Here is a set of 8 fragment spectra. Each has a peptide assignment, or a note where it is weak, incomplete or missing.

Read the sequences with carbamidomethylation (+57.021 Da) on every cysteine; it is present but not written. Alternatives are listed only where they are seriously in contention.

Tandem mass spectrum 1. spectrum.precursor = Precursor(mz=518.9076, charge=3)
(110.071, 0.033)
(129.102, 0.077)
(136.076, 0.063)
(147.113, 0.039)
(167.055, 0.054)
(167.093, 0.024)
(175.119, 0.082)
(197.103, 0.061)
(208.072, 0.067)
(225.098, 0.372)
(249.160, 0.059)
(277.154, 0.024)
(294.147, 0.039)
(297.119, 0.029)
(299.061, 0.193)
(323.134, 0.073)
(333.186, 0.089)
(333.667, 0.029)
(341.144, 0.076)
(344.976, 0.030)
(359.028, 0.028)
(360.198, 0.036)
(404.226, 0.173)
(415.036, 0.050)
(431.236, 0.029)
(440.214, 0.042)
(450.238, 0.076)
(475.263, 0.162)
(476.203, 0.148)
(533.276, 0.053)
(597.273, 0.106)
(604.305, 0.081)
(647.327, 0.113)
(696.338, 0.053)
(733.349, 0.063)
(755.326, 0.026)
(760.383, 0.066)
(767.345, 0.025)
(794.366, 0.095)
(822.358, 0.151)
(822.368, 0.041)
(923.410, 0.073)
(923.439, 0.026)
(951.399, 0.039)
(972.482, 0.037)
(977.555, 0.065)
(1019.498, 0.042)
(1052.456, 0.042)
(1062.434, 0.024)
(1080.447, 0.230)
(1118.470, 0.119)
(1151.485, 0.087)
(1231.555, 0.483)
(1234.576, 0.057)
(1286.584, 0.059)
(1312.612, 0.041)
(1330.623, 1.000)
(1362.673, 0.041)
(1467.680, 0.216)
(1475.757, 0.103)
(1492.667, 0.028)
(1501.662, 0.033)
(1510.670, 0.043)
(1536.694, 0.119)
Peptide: SHVIYAEEEAAGTR with a sodium ion in place of a proton (+21.982 Da) (unlocalised)
Match probability: 90%
Runners-up: none in contention
Labelled peaks: 110.071 Imm-H, 136.076 Imm-Y, 175.119 y1, 197.103 a2, 225.098 b2, 249.160 internal-IY-CO, 277.154 internal-IY, 294.147 y6-NH3²⁺, 333.186 y3, 404.226 y4, 475.263 y5, 604.305 y6, 733.349 y7, 822.368 b7, 1118.470 y10, 1151.485 b10, 1231.555 y11, 1312.612 y12-H2O, 1330.623 y12, 1467.680 y13

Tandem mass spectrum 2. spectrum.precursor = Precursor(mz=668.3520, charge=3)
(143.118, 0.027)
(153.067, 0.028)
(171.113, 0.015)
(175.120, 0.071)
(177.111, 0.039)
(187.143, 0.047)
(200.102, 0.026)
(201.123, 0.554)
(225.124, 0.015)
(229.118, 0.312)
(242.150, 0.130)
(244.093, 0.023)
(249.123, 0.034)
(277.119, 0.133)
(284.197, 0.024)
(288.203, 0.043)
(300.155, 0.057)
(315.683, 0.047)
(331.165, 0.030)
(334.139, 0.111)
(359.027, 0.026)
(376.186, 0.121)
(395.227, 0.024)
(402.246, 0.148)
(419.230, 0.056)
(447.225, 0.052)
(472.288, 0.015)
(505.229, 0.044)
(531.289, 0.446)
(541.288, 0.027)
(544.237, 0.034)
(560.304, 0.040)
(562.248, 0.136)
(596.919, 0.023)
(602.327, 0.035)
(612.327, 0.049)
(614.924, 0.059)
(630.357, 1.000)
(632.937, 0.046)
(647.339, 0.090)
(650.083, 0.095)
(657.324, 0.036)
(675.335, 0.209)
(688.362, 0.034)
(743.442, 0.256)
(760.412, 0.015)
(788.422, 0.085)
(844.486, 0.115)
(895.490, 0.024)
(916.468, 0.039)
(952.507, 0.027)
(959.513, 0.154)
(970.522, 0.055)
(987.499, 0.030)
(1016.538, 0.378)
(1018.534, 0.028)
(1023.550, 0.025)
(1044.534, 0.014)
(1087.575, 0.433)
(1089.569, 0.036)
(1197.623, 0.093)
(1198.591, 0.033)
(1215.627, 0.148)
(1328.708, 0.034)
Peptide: DLFEGILQAGS[Formyl]TIVENLR
Match probability: 90%
Runners-up: none in contention
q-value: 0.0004; Stretches of unproven order: D1-L2
Labelled peaks: 143.118 internal-GI-CO, 171.113 internal-GI, 175.120 y1, 200.102 internal-QA, 201.123 a2, 229.118 b2, 242.150 internal-LQ, 244.093 internal-EN, 249.123 internal-FE-CO, 277.119 internal-FE, 284.197 internal-GIL, 288.203 y2, 300.155 internal-EGI, 315.683 y5²⁺, 334.139 internal-FEG, 376.186 b3, 402.246 y3, 447.225 internal-LFEG, 505.229 b4, 531.289 y4, 544.237 b5-H2O, 562.248 b5, 630.357 y5, 647.339 a6, 657.324 b6-H2O, 675.335 b6, 743.442 y6, 788.422 b7, 844.486 y7, 916.468 b8, 959.513 y8, 1016.538 y9, 1044.534 b10, 1087.575 y10, 1197.623 y11-H2O, 1198.591 y11-NH3, 1215.627 y11, 1328.708 y12

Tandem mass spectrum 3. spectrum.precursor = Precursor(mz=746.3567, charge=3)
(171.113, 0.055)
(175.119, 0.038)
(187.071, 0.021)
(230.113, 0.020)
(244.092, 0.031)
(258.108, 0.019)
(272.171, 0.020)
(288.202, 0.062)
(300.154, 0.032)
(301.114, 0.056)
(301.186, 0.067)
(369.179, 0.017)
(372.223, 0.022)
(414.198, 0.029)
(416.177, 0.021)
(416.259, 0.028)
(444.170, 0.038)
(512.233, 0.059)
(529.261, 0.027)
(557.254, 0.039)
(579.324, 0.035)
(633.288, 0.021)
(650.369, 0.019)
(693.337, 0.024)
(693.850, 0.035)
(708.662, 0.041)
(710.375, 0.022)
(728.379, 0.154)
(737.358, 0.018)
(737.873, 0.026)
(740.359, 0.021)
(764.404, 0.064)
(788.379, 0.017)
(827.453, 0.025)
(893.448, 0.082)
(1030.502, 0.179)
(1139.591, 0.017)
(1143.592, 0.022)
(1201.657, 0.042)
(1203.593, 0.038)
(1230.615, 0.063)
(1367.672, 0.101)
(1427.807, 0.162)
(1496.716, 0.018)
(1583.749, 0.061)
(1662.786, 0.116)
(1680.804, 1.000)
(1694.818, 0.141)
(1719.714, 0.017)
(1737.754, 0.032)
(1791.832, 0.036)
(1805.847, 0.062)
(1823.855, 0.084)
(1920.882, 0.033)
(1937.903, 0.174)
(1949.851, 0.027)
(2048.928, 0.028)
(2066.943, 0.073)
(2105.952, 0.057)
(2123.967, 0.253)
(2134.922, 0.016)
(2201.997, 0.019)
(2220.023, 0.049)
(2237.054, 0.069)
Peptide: IGENE[Methyl]PSEHSIHENAYGLAR
Match probability: 90%
Runners-up: none in contention
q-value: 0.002; Stretches of unproven order: N14-A15, G17-A19
Labelled peaks: 171.113 b2, 175.119 y1, 187.071 internal-GE, 230.113 internal-NE[Methyl]-CO, 244.092 internal-EN, 258.108 internal-NE[Methyl], 300.154 b3, 301.114 internal-GEN, 414.198 b4, 416.259 y4, 444.170 internal-GENE[Methyl], 529.261 a5, 557.254 b5, 579.324 y5, 708.662 y19³⁺, 740.359 prec-H2O³⁺, 764.404 y7, 893.448 y8, 1030.502 y9, 1143.592 y10, 1230.615 y11, 1367.672 y12, 1496.716 y13, 1583.749 y14, 1662.786 y15-H2O, 1680.804 y15, 1805.847 y16-H2O, 1823.855 y16, 1920.882 y17-NH3, 1937.903 y17, 2048.928 y18-H2O, 2066.943 y18, 2105.952 y19-H2O, 2123.967 y19, 2237.054 prec

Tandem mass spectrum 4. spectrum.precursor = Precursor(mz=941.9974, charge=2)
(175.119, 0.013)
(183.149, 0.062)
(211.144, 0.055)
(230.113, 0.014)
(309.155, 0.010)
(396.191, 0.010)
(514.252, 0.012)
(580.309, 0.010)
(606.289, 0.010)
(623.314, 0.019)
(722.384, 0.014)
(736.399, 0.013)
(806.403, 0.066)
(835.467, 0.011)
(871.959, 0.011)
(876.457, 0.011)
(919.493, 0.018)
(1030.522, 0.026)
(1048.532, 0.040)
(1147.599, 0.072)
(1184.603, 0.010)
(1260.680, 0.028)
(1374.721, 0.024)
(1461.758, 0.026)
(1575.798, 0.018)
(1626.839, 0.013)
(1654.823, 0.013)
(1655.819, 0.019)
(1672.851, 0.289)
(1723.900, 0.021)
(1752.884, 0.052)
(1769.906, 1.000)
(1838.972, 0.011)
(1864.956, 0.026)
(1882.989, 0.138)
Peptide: IPPNSNLVT[Formyl]IPEEIYR
Match probability: 90%
Runners-up: none in contention
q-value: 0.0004; Stretches of unproven order: P11-E12, E13-Y15
Labelled peaks: 175.119 y1, 183.149 a2, 211.144 b2, 309.155 internal-PPN, 580.309 y4, 606.289 b6-NH3, 623.314 b6, 722.384 y12-H2O²⁺, 736.399 b7, 806.403 y6, 835.467 b8, 876.457 y15-H2O²⁺, 919.493 y7, 1030.522 y8-H2O, 1048.532 y8, 1147.599 y9, 1260.680 y10, 1374.721 y11, 1461.758 y12, 1575.798 y13, 1655.819 y14-NH3, 1672.851 y14, 1752.884 y15-NH3, 1769.906 y15, 1882.989 prec

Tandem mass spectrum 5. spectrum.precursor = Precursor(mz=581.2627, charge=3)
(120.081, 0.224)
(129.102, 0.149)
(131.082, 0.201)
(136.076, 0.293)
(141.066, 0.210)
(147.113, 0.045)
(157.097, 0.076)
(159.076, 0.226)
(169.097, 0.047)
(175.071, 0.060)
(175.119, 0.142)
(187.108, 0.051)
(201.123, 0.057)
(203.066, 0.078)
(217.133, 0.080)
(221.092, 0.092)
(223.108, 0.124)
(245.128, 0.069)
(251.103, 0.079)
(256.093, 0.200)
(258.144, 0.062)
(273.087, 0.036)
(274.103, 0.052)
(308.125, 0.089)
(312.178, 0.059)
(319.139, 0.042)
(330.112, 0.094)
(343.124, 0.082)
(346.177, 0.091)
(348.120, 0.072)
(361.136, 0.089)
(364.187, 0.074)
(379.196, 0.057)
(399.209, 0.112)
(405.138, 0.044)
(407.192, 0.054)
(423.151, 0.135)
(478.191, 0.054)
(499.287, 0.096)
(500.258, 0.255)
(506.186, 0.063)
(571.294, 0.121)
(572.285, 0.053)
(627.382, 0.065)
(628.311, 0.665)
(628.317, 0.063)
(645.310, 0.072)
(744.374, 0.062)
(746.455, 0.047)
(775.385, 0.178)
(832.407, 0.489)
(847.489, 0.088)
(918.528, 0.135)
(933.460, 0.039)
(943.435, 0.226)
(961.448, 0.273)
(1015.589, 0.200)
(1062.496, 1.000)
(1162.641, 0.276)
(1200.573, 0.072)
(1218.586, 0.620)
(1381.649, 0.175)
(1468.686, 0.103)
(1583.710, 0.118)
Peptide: GTDSYGVTT[Formyl]GFGATSHR
Match probability: 85%
Runners-up: none in contention
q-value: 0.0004; Stretches of unproven order: G1-T2, G6-V7
Labelled peaks: 120.081 Imm-F, 129.102 internal-GV-CO, 131.082 a2, 136.076 Imm-Y, 141.066 b2-H2O, 157.097 internal-GV, 159.076 b2, 175.071 internal-DS-CO, 175.119 y1, 201.123 internal-VT, 203.066 internal-DS, 221.092 internal-YG, 223.108 internal-SY-CO, 251.103 internal-SY, 256.093 b3-H2O, 258.144 internal-GVT, 274.103 b3, 308.125 internal-SYG, 312.178 y2, 343.124 b4-H2O, 361.136 b4, 399.209 y3, 407.192 internal-SYGV, 423.151 internal-DSYG, 500.258 y4, 506.186 b5-H2O, 571.294 y5, 572.285 y11-H2O²⁺, 628.317 y6, 775.385 y7, 832.407 y8, 943.435 y9-H2O, 961.448 y9, 1062.496 y10, 1200.573 y12-H2O, 1218.586 y12, 1381.649 y13, 1468.686 y14, 1583.710 y15

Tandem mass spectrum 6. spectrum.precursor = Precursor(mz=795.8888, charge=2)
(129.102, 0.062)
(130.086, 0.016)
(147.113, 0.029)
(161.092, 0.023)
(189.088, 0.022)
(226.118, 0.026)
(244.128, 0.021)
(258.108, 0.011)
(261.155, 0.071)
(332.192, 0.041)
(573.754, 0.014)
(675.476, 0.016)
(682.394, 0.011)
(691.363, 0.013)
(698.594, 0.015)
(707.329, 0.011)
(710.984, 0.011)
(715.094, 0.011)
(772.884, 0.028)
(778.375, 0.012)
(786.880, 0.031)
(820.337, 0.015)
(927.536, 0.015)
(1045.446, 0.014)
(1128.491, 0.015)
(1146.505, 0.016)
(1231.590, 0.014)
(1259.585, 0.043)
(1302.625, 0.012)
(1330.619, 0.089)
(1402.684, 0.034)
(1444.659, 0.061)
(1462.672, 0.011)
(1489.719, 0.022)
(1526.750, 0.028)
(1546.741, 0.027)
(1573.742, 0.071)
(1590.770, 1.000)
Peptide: TSSSS[Formyl]ADRPQTLANK
Match probability: 45%
Runners-up: TSSS[Formyl]SADRPQTLANK (confidence 40%)
Labelled peaks under the best match: 129.102 y1-H2O, 130.086 y1-NH3, 147.113 y1, 161.092 a2, 189.088 b2, 244.128 y2-NH3, 258.108 b3-H2O, 261.155 y2, 332.192 y3, 573.754 b11²⁺, 786.880 prec-H2O²⁺, 820.337 b8, 927.536 y8, 1045.446 b10, 1128.491 b11-H2O, 1146.505 b11, 1231.590 a12, 1259.585 b12, 1302.625 a13, 1330.619 b13, 1402.684 y13, 1444.659 b14, 1489.719 y14, 1590.770 prec

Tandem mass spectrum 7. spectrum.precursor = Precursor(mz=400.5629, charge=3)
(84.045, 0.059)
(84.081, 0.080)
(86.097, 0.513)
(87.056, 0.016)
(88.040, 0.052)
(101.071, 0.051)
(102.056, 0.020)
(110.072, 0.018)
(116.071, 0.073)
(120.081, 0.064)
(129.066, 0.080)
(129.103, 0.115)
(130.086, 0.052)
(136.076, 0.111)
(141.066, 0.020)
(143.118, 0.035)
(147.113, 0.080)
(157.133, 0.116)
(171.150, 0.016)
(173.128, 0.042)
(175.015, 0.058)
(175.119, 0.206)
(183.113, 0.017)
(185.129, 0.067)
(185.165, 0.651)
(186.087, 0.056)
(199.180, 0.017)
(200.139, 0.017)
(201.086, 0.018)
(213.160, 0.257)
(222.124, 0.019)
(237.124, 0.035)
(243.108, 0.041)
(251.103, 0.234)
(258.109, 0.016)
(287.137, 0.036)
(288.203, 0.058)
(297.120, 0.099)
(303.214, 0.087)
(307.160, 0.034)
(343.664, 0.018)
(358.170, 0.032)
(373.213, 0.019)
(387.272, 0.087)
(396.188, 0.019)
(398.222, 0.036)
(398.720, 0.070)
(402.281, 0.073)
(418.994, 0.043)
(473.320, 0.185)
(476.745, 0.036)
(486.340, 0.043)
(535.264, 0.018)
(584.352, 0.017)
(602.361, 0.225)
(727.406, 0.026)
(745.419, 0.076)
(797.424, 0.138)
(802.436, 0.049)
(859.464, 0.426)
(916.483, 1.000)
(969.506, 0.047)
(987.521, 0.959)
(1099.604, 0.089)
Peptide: VLAGGGE[Methyl]EAVKR
Match probability: 90%
Runners-up: none in contention
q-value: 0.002; Stretches of unproven order: V1-L2
Labelled peaks: 84.045 Imm-E-H2O, 84.081 Imm-K-NH3, 86.097 Imm-L/I, 101.071 internal-AG-CO, 102.056 Imm-E, 129.066 internal-AG, 157.133 internal-LA-CO, 175.119 y1, 185.129 internal-LA, 185.165 a2, 186.087 internal-AGG, 201.086 internal-GE[Methyl], 213.160 b2, 243.108 internal-AGGG, 258.109 internal-GGE[Methyl], 303.214 y2, 373.213 y6²⁺, 402.281 y3, 473.320 y4, 584.352 y5-H2O, 602.361 y5, 727.406 y6-H2O, 745.419 y6, 802.436 y7, 859.464 y8, 916.483 y9, 969.506 y10-H2O, 987.521 y10

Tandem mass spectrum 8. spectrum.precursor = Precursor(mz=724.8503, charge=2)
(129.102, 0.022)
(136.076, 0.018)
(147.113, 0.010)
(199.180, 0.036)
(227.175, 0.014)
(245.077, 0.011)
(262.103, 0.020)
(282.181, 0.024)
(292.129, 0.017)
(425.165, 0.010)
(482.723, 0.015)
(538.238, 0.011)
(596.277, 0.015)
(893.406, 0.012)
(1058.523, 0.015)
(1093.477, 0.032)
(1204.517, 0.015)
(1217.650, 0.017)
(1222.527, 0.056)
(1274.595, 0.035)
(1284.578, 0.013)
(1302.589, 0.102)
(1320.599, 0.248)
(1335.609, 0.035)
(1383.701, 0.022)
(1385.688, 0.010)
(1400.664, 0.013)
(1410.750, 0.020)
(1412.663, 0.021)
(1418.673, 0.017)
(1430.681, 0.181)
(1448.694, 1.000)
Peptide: unidentified

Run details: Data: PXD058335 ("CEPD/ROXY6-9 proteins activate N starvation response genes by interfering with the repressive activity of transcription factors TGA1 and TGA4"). Source species: Arabidopsis thaliana. Cleaved with trypsin. Note that the instrument was Q Exactive HF. These are deconvoluted peaks, so an ion of higher charge, the precursor included, can appear at its 1+ m/z.